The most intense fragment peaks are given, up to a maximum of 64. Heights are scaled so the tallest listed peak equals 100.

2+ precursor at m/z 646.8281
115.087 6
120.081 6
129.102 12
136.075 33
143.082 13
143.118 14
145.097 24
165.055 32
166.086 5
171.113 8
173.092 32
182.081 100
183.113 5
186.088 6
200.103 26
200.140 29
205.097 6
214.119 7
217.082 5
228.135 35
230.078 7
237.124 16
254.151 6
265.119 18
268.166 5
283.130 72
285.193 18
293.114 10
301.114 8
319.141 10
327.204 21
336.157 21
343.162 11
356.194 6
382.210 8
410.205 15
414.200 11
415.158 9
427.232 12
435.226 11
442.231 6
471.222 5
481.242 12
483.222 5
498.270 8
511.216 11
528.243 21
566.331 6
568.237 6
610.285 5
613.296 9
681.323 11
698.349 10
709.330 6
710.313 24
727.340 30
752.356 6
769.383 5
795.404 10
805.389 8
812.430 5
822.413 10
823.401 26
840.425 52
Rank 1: AAGLNADNLVATY (confidence 99%)
Mods: none
Chemical formula: C56H89N15O20
Monoisotopic mass: 1291.6408 Da
Intensity explained: 74%
Backbone bonds with an ion: 9 of 12
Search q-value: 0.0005
From protein: Large ribosomal subunit protein uL18 (rpl-5, P49405)
Protein positions: 227-239
Organism: Caenorhabditis elegans
What each peak is:
mz,ion
115.087,a2
136.075,immonium Y
143.082,b2
143.118,int. GL-28
145.097,int. AT-28
171.113,int. GL
173.092,int. AT
182.081,y1
186.088,int. NA
200.103,b3
200.140,int. LN-28
228.135,int. LN
230.078,int. DN
265.119,y2-18
283.130,y2
301.114,int. NAD
327.204,int. NLV
336.157,y3-18
343.162,int. DNL
356.194,int. AGLN
410.205,b5-17
414.200,int. LNAD
415.158,int. NADN
427.232,b5
435.226,y4-18
442.231,int. DNLV
481.242,b6-17
498.270,b6
613.296,b7
709.330,b8-18
710.313,b8-17
727.340,b8
812.430,a9
822.413,b9-18
823.401,b9-17
840.425,b9

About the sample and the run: Taxonomy: Caenorhabditis elegans. The sample: strain: syp-4::ha(ie29); gfp::cosa-1(meIs8); genotype: HA-tagged SYP-4, GFP-tagged COSA-1; material: meiotic nuclei from germline; time: young adult (48 hours after L1); medium: peptone-enriched nematode growth medium with E. coli OP50; treatment: bait: anti-HA antibody (SYP-4::HA); extract: anti-HA immunoprecipitation, in-gel digestion. The digestion used chymotrypsin.